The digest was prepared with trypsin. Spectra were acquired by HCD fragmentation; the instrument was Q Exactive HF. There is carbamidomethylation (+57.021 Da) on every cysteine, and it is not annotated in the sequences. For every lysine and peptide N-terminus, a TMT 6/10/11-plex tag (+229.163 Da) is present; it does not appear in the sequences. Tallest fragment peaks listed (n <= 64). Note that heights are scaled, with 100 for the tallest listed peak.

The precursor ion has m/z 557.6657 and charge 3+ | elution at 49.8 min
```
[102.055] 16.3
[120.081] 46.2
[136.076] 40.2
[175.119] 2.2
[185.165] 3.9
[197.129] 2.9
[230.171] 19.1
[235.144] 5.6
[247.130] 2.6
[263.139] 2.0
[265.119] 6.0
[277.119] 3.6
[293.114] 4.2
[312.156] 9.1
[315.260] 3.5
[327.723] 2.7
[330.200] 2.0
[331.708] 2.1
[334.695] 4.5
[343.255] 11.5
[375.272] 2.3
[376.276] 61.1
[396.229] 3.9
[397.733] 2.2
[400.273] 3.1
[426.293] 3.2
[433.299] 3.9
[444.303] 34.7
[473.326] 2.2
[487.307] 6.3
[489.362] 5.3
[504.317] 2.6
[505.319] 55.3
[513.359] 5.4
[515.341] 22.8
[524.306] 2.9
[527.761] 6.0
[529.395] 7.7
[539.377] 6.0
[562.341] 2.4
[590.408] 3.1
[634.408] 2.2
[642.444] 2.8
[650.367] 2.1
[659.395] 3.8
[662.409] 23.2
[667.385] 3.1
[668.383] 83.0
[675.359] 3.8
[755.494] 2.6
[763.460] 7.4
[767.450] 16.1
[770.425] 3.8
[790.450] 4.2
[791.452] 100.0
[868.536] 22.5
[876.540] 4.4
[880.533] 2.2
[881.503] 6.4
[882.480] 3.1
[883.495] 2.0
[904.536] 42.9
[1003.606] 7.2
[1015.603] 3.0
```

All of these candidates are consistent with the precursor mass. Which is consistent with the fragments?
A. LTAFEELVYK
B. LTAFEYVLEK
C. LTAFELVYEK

Answer: C
Per candidate, the matched b and y ions number 7 for A, 8 for B and 13 for C.

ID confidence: very high, 99%
Ion assignments: 791.45 = b5+ | 668.38 = y3+ | 376.28 = y1+ | 505.32 = y2+ | 120.08 = Imm-F | 904.54 = b6+ | 136.08 = Imm-Y | 444.30 = b2+ | 662.41 = b4+ | 515.34 = b3+ | 230.17 = tag ion | 102.06 = Imm-E | 767.45 = y4+ | 343.26 = b1+ | 763.46 = a5+ | 1003.61 = b7+ | 487.31 = y2-H2O+ | 265.12 = YE-CO internal | 235.14 = VY-CO internal | 334.70 = y3++ | 876.54 = a6+ | 293.11 = YE internal | 277.12 = FE internal | 315.26 = a1+ | 426.29 = b2-H2O+ | 880.53 = y5+ | 650.37 = y3-H2O+ | 263.14 = VY internal